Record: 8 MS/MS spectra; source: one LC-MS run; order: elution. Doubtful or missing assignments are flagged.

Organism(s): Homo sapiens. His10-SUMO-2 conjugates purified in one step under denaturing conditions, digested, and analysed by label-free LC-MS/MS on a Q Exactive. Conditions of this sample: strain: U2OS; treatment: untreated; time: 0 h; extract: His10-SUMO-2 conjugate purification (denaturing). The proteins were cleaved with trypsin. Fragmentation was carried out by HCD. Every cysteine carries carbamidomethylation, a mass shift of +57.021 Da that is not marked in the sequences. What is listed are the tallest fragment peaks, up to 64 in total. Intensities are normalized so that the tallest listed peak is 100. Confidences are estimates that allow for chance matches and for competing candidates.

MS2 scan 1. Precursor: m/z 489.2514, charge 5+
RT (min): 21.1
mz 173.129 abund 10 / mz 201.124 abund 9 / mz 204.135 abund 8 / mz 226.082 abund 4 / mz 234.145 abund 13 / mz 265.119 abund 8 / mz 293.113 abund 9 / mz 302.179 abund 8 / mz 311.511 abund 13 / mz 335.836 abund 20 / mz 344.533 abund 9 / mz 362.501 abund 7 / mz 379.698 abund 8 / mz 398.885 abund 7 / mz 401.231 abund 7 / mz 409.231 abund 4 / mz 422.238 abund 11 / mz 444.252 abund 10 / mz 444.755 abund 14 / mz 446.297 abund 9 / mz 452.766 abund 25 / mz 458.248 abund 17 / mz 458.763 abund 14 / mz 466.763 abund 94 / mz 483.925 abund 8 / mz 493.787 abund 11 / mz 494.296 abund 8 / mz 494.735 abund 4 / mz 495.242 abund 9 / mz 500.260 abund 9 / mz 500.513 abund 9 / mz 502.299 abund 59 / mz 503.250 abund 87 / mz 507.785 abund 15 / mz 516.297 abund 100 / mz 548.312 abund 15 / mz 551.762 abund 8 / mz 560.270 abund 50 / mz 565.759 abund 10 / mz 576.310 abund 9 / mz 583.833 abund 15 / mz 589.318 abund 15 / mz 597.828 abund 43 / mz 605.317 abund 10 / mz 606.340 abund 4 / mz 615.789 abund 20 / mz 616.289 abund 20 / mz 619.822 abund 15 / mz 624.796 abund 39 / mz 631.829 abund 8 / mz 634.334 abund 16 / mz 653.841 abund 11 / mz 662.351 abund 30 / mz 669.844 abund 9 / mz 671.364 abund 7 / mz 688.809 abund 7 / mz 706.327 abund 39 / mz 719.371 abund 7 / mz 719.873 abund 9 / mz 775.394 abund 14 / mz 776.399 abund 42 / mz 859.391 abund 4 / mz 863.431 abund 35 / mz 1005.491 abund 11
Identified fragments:
* 234.145 = y2
* 495.242 = y5
* 1005.491 = y9
* 503.250 = y9(2+)
* 335.836 = y9(3+)
* 560.270 = y10(2+)
* 624.796 = y11(2+)
* 706.327 = y12(2+)
* 466.763 = b8(2+)
* 311.511 = b8(3+)
* 516.297 = b9(2+)
* 344.533 = b9(3+)
* 597.828 = b10(2+)
* 398.885 = b10(3+)
* 662.351 = b11(2+)
* 719.371 = b12(2+)
* 494.735 = y9-17(2+)
* 551.762 = y10-17(2+)
* 615.789 = y11-18(2+)
* 422.238 = b7-18(2+)
* 458.248 = b8-17(2+)
* 507.785 = b9-17(2+)
* 589.318 = b10-17(2+)
* 653.841 = b11-17(2+)
* 265.119 = internal YE-28
* 293.113 = internal YE
* 616.289 = y11-18(2+)+i
* 719.873 = b12(2+)+i
Sequence: RRRFSGTAVYENPQRESSSSK (90%)

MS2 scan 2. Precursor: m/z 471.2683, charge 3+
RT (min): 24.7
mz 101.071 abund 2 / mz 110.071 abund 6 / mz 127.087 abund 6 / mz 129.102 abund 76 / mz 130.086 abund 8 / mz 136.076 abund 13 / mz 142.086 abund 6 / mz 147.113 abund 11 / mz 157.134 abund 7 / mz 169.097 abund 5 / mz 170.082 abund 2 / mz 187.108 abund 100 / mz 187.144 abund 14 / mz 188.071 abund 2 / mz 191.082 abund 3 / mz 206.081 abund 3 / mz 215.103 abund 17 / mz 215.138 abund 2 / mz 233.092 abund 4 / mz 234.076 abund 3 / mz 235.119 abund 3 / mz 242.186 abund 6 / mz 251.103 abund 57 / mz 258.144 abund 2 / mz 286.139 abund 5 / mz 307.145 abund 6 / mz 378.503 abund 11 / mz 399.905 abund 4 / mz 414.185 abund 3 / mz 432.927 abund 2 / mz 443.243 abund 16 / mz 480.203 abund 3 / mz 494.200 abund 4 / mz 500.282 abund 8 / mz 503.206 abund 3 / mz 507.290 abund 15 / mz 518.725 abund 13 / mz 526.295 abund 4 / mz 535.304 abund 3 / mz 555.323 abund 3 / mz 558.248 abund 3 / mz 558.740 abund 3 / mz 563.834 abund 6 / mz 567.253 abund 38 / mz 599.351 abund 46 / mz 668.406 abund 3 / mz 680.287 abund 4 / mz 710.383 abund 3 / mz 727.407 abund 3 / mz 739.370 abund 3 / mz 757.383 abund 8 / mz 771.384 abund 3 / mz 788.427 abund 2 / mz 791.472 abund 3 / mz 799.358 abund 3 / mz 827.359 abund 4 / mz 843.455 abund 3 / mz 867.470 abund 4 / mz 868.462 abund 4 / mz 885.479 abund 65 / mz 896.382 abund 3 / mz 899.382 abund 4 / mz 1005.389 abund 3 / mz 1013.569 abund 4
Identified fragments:
* 147.113 = y1
* 788.427 = y6
* 885.479 = y7
* 443.243 = y7(2+)
* 1013.569 = y8
* 507.290 = y8(2+)
* 563.834 = y9(2+)
* 599.351 = y10(2+)
* 399.905 = y10(3+)
* 432.927 = y11(3+)
* 215.103 = b2
* 286.139 = b3
* 129.102 = y1-18
* 130.086 = y1-17
* 867.470 = y7-18
* 555.323 = y9-17(2+)
* 187.108 = a2
* 258.144 = a3
* 242.186 = internal LK
* 739.370 = internal PQERVE
* 101.071 = Imm-Q
Sequence: DVALKPQERVEK (99%)

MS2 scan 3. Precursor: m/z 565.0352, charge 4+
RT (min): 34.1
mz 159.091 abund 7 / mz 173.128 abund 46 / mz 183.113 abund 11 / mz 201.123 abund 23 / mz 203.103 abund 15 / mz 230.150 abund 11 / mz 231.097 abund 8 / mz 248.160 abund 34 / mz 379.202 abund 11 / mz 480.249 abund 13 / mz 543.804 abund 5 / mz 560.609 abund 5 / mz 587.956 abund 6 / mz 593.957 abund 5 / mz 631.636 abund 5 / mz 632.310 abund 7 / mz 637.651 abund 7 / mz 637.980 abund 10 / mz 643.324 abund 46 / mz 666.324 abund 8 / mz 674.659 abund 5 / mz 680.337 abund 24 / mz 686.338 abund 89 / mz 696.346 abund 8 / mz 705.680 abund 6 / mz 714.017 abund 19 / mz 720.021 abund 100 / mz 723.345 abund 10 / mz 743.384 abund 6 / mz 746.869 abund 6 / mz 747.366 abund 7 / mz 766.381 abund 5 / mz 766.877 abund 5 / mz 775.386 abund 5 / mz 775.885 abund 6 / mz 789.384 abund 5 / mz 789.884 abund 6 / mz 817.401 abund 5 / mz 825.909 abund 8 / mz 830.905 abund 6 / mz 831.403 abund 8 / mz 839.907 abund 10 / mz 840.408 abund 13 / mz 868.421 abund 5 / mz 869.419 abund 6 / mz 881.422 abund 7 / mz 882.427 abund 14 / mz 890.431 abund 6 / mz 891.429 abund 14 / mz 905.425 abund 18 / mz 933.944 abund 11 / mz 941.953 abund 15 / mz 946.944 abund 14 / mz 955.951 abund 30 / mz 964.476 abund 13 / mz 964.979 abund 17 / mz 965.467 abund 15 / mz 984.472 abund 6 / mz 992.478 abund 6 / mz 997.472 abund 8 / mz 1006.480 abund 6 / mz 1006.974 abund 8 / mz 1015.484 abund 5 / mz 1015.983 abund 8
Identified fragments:
* 248.160 = y2
* 379.202 = y3
* 480.249 = y4
* 666.324 = y5
* 743.384 = y11(2+)
* 964.476 = y15(2+)
* 643.324 = y15(3+)
* 686.338 = y16(3+)
* 720.021 = y17(3+)
* 201.123 = b2
* 230.150 = y2-18
* 183.113 = b2-18
* 173.128 = a2
* 203.103 = internal TE-28
* 231.097 = internal TE
* 159.091 = Imm-W
* 964.979 = y15(2+)+i
Sequence: VTEGQQERLERQHWTMTK (90%)

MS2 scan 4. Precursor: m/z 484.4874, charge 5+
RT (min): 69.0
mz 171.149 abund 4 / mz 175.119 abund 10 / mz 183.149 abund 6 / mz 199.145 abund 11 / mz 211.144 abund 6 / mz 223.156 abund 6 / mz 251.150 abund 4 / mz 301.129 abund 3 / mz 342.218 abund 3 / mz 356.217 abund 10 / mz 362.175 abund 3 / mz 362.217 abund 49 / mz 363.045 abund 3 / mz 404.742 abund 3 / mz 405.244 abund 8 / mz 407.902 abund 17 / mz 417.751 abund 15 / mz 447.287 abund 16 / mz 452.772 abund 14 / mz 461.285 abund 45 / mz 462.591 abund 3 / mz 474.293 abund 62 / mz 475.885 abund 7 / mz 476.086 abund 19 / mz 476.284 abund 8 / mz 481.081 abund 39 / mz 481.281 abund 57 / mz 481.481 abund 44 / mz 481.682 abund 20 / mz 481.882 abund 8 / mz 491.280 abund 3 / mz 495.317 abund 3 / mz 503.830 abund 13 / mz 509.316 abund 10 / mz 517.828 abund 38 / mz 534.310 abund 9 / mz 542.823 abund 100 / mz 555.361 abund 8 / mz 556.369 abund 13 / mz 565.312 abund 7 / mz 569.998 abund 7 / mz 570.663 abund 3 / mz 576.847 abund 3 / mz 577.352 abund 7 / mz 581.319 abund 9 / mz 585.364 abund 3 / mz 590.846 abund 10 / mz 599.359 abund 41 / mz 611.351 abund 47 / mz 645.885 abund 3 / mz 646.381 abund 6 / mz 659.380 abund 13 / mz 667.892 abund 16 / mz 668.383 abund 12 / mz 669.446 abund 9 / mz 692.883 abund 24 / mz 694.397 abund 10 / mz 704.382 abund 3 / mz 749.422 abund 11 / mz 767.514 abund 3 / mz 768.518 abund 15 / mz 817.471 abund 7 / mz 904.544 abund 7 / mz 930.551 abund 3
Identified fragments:
* 175.119 = y1
* 565.312 = y5
* 417.751 = y7(2+)
* 474.293 = y8(2+)
* 542.823 = y9(2+)
* 362.217 = y9(3+)
* 611.351 = y10(2+)
* 407.902 = y10(3+)
* 692.883 = y11(2+)
* 749.422 = y12(2+)
* 569.998 = y14(3+)
* 356.217 = b2
* 404.742 = b6(2+)
* 461.285 = b7(2+)
* 517.828 = b8(2+)
* 599.359 = b9(2+)
* 667.892 = b10(2+)
* 491.280 = b11(3+)
* 704.382 = y6-17
* 817.471 = y7-17
* 930.551 = y8-17
* 534.310 = y9-17(2+)
* 581.319 = b4-17
* 694.397 = b5-17
* 904.544 = b7-17
* 452.772 = b7-17(2+)
* 509.316 = b8-17(2+)
* 590.846 = b9-17(2+)
* 659.380 = b10-17(2+)
* 481.081 = parent-17(5+)
* 183.149 = internal LP-28
* 211.144 = internal LP
* 223.156 = internal HL-28
* 251.150 = internal HL
* 301.129 = internal YH
* 481.281 = parent-17(5+)+i
* 481.481 = parent-17(5+)+2i
* 481.682 = parent-17(5+)+3i
Sequence: (+43.01)-RRELLPLIYHHLLRAGYVR (99%)

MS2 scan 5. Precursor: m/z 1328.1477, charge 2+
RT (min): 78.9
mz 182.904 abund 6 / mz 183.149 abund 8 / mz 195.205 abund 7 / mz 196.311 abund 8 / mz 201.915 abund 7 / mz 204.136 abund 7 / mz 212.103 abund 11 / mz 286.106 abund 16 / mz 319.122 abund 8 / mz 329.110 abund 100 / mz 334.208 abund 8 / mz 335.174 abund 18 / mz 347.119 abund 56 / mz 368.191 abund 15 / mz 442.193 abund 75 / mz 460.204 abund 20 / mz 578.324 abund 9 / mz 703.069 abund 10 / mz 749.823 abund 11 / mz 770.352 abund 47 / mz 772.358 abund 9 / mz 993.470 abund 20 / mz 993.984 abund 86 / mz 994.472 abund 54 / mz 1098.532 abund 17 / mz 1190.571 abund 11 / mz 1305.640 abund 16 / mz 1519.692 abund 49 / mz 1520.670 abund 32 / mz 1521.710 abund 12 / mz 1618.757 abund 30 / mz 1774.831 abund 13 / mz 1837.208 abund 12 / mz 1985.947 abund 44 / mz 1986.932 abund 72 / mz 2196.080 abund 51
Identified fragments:
* 204.136 = y2
* 335.174 = y3
* 770.352 = y7
* 1190.571 = y11
* 1519.692 = y14
* 1618.757 = y15
* 1774.831 = y17
* 1985.947 = y19
* 993.470 = y19(2+)
* 2196.080 = y21
* 1098.532 = y21(2+)
* 347.119 = b3
* 460.204 = b4
* 329.110 = b3-18
* 442.193 = b4-18
* 319.122 = a3
* 212.103 = internal PN
* 368.191 = internal PNGV
Sequence: (+43.01)-SDTIPIPNGVVTNNSGYITNGYMGK (90%)

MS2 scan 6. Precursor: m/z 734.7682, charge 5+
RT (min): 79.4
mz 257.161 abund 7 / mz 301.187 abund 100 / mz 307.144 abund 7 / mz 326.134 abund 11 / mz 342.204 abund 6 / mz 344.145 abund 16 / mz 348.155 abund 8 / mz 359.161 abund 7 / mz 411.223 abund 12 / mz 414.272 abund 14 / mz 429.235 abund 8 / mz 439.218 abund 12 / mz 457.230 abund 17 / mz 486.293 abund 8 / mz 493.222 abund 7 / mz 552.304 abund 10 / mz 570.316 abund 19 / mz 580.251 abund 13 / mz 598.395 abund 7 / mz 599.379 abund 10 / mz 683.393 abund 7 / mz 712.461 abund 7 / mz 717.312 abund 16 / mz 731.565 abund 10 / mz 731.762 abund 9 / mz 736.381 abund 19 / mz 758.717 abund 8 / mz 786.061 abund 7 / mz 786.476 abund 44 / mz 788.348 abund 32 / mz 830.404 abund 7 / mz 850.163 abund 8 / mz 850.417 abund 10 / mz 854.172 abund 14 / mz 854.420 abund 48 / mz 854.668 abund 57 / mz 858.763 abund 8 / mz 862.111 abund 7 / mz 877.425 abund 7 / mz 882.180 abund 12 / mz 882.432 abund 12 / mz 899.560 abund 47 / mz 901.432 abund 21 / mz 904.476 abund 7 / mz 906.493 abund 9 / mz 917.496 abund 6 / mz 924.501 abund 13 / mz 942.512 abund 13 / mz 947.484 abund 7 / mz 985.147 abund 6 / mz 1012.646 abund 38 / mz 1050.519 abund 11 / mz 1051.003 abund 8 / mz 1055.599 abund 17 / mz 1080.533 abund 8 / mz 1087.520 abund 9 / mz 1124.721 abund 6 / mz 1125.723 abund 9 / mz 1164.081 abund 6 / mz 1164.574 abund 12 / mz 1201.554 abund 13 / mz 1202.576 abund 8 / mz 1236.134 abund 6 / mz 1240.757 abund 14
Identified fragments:
* 307.144 = y2
* 493.222 = y3
* 580.251 = y4
* 717.312 = y5
* 359.161 = y5(2+)
* 788.348 = y6
* 901.432 = y7
* 1087.520 = y8
* 1201.554 = y9
* 758.717 = y18(3+)
* 985.147 = y25(3+)
* 257.161 = b2
* 786.061 = b21(3+)
* 882.432 = b16-17(2+)
Sequence: KQPSYIGGHEGLELRDYQLNGLNWLAHSWCK (90%)

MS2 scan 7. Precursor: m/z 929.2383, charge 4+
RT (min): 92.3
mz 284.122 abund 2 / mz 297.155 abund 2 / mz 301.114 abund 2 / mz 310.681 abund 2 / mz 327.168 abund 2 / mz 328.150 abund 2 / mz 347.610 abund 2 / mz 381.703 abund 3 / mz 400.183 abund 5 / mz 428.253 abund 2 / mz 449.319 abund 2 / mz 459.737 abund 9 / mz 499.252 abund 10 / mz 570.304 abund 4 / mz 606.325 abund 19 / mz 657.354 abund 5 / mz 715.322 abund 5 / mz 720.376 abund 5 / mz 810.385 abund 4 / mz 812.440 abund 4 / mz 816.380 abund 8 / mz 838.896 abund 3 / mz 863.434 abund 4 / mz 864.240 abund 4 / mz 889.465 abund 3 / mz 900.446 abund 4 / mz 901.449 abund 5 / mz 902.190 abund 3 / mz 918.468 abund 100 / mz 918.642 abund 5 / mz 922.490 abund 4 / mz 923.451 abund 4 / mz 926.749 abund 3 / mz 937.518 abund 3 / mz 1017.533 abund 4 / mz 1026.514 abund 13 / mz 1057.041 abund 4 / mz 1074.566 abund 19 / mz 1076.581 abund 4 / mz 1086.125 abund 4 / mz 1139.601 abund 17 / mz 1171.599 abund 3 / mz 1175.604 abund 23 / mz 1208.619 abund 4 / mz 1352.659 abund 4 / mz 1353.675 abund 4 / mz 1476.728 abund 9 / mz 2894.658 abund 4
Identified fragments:
* 606.325 = y5
* 720.376 = y6
* 918.468 = y8
* 459.737 = y8(2+)
* 1017.533 = y9
* 1074.566 = y10
* 1175.604 = y11
* 1476.728 = y14
* 400.183 = b4
* 499.252 = b5
* 715.322 = b7
* 816.380 = b8
* 1026.514 = b10
* 1139.601 = b11
* 900.446 = y8-18
* 901.449 = y8-17
* 1057.041 = y20-18(2+)
* 1352.659 = b14-18
* 1353.675 = b14-17
* 301.114 = internal DGQ
* 328.150 = internal ETP
* 428.253 = internal SLVQ
Sequence: VDGQVSETPLLGSSLVQNSILVDSVTGVPTNPSFQK isolated at M+1 (80%) or VDGQVSETPLLGSSLVQN(+0.98)SILVDSVTGVPTNPSFQK (5%)

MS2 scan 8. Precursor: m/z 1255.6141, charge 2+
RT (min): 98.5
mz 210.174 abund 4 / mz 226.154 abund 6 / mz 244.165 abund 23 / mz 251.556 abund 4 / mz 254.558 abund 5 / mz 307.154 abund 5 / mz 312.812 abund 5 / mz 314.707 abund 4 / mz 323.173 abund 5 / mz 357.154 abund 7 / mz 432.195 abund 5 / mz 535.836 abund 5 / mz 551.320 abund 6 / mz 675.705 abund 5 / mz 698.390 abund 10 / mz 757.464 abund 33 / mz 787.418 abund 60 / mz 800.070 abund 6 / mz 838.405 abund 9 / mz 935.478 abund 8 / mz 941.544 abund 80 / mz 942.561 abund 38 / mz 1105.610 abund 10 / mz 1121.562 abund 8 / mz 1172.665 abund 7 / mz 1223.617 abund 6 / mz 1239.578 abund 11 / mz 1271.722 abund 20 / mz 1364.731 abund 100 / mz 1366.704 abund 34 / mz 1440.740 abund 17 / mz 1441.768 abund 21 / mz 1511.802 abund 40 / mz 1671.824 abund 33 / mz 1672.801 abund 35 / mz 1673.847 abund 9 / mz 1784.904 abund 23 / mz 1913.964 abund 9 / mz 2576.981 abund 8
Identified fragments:
* 244.165 = y2
* 757.464 = y7
* 941.544 = y9
* 1364.731 = y12
* 1511.802 = y13
* 1671.824 = y14
* 1784.904 = y15
* 838.405 = b8
* 226.154 = y2-18
* 432.195 = b5-18
* 551.320 = internal PSPGVL
Sequence: GFSGTFQLCFPYYPSPGVLFPK isolated at M+1 (75%) or GFSGTFQ(+0.98)LCFPYYPSPGVLFPK (15%)